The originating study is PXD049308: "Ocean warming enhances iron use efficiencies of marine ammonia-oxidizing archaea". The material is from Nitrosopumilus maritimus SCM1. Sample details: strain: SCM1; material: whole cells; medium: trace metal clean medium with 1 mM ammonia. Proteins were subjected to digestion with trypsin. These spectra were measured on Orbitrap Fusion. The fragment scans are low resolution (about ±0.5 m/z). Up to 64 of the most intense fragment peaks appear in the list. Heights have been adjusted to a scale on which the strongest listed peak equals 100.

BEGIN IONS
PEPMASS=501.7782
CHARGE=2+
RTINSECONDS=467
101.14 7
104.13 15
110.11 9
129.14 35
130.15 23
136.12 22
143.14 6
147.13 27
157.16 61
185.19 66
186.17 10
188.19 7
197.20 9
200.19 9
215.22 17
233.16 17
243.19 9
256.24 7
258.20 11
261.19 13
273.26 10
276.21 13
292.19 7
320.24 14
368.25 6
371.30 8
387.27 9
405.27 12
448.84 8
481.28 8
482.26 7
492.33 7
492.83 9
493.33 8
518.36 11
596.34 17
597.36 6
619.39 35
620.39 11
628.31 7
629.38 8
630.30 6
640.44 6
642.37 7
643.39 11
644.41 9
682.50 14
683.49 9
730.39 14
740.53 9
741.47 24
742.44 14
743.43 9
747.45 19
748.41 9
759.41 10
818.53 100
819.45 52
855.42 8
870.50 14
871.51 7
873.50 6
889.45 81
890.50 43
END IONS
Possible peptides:
#1 IAAQTLEEK, 99%
PTMs: none
Elemental formula: C43H75N11O16
Bond coverage: 8 of 8
Protein: Glycosyltransferase (Nmar_0047, A9A538)
Position in protein: 402-410
Protein's organism: Nitrosopumilus maritimus
Observed mass: 1001.542 Da
Residues the ladder does not order: none
Explained peaks: y_1-H2O at 129.14 | y_1 at 147.13 | a_2 at 157.16 | b_2 at 185.19 | b_3 at 256.24 | y_2-H2O at 258.20 | y_2 at 276.21 | y_3-H2O at 387.27 | y_3 at 405.27 | precursor-H2O++ at 492.83 | y_4 at 518.36 | y_5 at 619.39 | y_5 isotope at 620.39 | y_6-NH3 at 730.39 | y_6 at 747.45 | y_6 isotope at 748.41 | y_7 at 818.53 | y_7 isotope at 819.45 | y_8 at 889.45 | y_8 isotope at 890.50